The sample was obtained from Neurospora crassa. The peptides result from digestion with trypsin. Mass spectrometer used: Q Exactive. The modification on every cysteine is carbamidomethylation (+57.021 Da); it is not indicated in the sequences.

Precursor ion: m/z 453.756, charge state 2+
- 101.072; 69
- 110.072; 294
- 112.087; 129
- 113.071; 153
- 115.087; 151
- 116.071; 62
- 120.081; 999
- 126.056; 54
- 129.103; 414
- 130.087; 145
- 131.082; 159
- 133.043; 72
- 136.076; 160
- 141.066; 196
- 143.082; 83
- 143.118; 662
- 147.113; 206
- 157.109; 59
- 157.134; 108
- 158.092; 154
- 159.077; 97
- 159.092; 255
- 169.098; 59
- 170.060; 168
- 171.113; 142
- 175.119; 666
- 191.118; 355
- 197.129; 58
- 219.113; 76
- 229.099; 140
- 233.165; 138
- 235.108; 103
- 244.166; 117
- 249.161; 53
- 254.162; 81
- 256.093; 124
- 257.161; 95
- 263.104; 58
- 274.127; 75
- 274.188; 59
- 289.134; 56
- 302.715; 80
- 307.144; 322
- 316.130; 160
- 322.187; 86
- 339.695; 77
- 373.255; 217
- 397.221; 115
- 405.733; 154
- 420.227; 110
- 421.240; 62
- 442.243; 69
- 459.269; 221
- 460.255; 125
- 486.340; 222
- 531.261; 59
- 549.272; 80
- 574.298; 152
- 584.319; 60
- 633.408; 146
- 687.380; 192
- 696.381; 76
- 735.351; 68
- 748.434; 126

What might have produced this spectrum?
GTDFIVVR [99%]

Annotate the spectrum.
{"imm(R-NH3)": 112.09, "imm(F)": 120.08, "a2": 131.08, "b2-H2O": 141.07, "y1-H2O": 157.11, "y1-NH3": 158.09, "b2": 159.08, "y1": 175.12, "b3-H2O": 256.09, "y2-NH3": 257.16, "y2": 274.19, "y3": 373.26, "y4": 486.34, "y5": 633.41, "y6": 748.43}

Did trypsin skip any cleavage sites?
None were missed.

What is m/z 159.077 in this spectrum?
The peak at m/z 159.077 is b2: the first 2 residues (GT), charge 1+.